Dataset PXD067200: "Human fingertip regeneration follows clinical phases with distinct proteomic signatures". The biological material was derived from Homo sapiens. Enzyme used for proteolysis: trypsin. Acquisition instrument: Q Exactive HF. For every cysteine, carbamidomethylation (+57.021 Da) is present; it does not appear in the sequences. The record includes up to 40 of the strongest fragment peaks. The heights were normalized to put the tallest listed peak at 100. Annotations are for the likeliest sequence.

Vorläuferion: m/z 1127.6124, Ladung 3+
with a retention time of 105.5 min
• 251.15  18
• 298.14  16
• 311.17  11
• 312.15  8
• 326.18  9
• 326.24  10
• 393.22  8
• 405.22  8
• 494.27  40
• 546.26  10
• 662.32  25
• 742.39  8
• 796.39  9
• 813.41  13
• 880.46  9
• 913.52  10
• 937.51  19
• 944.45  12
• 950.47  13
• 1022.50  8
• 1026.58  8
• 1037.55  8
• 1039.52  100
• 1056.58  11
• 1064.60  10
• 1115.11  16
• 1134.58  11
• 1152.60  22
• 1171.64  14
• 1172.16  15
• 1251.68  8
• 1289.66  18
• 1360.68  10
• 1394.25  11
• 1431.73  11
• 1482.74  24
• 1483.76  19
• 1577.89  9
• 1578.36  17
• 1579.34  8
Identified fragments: 326.18 [y_3 +VHA], 494.27 [y_5 +PA], 742.39 [y_7 +FT], 1039.52 [y_10 +PAE], 1152.60 [y_11 +L], 1289.66 [y_12 +H], 1360.68 [y_13 +A], 1431.73 [y_14 +A], 312.15 [b_3 +VDP], 913.52 [b_8], 1026.58 [b_9 +L], 1115.11 [b_20^2], 1171.64 [b_21^2 +L], 251.15 [int HL], 298.14 [int PAE], 311.17 [int PVN], 326.24 [int LLV], 393.22 [int LAAH], 405.22 [int PAVH], 546.26 [int PAEFT]
Top candidate: VDPVNFKLLSHCLLVTLAAHLPAEFTPAVHA, probability 0.90
Modifications: only the fixed ones
Chemical formula: C157H246N40O41S
Matched intensity: 58%
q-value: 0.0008
Source protein: Hemoglobin subunit alpha (HBA1, P69905)
Residues: 94-124
Cleavage: one end was not made by the enzyme